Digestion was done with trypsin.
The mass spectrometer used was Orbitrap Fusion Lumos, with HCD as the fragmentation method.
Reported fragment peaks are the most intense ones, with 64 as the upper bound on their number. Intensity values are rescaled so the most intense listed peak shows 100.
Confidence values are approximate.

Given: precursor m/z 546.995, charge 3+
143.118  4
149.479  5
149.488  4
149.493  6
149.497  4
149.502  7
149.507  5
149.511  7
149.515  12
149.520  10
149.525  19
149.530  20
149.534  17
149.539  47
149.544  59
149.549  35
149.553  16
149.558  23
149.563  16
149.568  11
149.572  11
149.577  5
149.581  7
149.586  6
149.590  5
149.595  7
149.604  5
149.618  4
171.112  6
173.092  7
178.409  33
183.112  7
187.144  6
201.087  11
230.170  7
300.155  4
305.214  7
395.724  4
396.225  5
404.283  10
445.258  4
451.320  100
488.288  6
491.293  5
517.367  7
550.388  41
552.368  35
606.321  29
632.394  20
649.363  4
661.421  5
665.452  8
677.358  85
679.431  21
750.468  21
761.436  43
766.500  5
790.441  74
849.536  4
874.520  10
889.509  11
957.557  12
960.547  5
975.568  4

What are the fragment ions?
451.320 y1 +K(+304.21), 550.388 y2 +V, 679.431 y3 +E, 750.468 y4 +A, 849.536 y5 +V, 491.293 b1 +(+304.21)-W, 606.321 b2 +D, 677.358 b3 +A, 790.441 b4 +I, 889.509 b5 +V, 960.547 b6 +A, 661.421 y3-H2O, 649.363 a3, 300.155 internal-DAI, 305.214 cleaved tag

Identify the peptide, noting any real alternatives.
(+304.21)-WDAIVAEVK(+304.21) (confident)

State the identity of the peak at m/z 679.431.
m/z 679.431 is identified as y3, representing the last 3 residues (EVK), charge 1+.

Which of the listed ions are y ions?
y1, y2, y3, y4 and y5.

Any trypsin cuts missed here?
The peptide contains none.